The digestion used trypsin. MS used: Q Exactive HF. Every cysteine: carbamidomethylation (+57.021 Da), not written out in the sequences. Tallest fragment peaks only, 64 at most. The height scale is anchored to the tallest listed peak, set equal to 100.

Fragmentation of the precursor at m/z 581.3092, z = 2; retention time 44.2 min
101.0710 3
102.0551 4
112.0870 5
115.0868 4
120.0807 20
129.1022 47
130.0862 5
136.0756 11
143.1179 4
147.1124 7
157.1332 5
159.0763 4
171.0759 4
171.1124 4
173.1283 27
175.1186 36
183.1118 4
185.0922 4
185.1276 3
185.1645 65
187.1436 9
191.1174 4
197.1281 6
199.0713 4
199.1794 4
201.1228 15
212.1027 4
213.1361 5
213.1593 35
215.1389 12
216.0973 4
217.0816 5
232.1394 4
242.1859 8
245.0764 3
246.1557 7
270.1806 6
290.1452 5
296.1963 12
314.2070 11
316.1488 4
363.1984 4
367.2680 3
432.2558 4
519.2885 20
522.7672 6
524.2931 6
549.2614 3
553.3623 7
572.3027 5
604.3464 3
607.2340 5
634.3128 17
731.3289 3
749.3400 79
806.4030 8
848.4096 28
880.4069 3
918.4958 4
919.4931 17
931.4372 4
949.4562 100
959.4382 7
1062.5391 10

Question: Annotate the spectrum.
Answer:
mz,ion
112.09,Imm-R-NH3
143.12,int. VA-CO
171.11,int. VA
173.13,int. TV-CO
175.12,y1
183.11,int. TV-H2O
185.16,a2
187.14,int. LT-CO
197.13,int. LT-H2O
201.12,int. TV
213.16,b2
215.14,int. LT
246.16,y2
296.20,b3-H2O
314.21,b3
316.15,int. TVD
432.26,y4
519.29,y5
522.77,y10-H2O(2+)
572.30,prec-H2O(2+)
634.31,y6
731.33,y7-H2O
749.34,y7
848.41,y8
949.46,y9
1062.54,y10

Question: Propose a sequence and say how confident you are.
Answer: VLTVDDSSVAR
Conf.: 0.99